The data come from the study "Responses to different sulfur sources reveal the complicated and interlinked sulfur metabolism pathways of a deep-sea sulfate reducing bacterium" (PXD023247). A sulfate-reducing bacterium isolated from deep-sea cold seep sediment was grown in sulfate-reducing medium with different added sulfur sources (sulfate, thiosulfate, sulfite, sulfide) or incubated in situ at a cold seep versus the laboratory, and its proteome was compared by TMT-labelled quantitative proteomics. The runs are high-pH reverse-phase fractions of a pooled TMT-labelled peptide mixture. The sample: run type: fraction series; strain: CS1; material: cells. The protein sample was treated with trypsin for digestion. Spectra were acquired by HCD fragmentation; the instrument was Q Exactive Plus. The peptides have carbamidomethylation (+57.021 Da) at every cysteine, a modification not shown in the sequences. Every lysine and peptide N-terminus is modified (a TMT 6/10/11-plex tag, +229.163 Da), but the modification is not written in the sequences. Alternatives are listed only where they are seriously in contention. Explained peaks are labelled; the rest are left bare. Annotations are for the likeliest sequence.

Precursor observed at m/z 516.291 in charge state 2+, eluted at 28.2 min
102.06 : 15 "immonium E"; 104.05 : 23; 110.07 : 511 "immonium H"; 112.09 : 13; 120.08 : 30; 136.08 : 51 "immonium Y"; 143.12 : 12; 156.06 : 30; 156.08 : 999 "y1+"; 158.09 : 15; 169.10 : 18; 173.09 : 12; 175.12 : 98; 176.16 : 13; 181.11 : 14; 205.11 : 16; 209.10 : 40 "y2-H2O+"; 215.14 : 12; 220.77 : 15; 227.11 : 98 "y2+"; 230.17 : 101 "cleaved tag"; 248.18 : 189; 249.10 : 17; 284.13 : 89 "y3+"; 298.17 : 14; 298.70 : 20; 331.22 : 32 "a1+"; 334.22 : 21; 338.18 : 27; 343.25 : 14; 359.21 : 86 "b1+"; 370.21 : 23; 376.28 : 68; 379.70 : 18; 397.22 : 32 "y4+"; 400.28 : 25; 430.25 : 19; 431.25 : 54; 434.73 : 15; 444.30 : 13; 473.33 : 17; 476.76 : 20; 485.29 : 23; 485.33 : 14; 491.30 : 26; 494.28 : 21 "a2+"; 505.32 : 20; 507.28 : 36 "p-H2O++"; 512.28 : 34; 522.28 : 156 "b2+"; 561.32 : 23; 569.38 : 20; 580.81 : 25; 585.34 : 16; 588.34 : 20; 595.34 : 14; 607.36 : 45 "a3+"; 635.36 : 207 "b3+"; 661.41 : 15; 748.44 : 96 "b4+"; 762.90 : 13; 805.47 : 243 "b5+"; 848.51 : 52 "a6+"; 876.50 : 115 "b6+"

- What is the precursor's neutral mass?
  1030.567 Da, from (m/z − 1.00728) × 2.

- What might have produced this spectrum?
  EYILGAH
Confidence: high
Alternative assignments: none

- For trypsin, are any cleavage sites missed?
  Missed sites: 0.